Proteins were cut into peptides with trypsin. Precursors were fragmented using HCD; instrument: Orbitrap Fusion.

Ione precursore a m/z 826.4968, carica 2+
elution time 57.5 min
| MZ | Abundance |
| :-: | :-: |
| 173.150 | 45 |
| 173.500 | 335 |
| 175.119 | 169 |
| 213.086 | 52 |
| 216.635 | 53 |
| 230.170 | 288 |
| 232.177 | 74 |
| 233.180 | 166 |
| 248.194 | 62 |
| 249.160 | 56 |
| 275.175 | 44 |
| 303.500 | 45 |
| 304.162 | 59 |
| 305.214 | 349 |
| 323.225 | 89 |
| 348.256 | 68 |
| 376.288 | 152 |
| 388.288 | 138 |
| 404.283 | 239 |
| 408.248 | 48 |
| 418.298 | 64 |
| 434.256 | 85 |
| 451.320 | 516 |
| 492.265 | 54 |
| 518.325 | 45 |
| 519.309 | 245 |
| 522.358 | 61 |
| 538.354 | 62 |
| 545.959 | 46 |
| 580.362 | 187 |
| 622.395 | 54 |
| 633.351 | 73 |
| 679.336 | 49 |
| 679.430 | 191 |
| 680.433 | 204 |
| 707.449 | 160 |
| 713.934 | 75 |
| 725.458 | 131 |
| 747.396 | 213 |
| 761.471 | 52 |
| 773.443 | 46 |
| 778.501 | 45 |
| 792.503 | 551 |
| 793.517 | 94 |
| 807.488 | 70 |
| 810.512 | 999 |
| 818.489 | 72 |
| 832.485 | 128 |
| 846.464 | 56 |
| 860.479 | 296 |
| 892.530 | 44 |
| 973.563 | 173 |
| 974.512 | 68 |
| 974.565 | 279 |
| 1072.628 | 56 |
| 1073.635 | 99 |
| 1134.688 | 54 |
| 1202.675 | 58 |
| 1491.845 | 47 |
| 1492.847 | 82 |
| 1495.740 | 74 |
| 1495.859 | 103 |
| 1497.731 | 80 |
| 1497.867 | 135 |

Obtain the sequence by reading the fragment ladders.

For precursor m/z 826.4968 and charge 2+: neutral mass 1650.979 Da.

y ladder from the C-terminus, baseline water + proton = 19.018:
y1 451.320: +432.302 = K(+304.21)
y2 580.362: +129.042 = E
y3 679.430: +99.068 = V
MH+ - last y ion: 972.56 = residues left unassigned

b ladder, starting at 1.007 for a proton, read from the N-terminus:
b1 404.283: +403.276 = V with the terminal +304.21
b2 519.309: +115.026 = D
b3 633.351: +114.042 = N
b4 747.396: +114.045 = N
b5 860.479: +113.083 = L/I
b6 973.563: +113.084 = L/I
b7 1072.628: +99.065 = V
Mass difference, last b ion to MH+ minus H2O: 561.35 = perhaps E + K(+304.21) (order unknown)

(+304.21)-VDNNLIVEK(+304.21), calculated mass 1650.980 Da, is the peptide that was matched. The mass differences alone cannot distinguish L from I.

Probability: 99%
Ions assigned: 305.214: cleaved tag; 376.288: a1; 404.283: b1; 451.320: y1; 519.309: b2; 580.362: y2; 633.351: b3; 679.430: y3; 747.396: b4; 832.485: a5; 860.479: b5; 973.563: b6; 1072.628: b7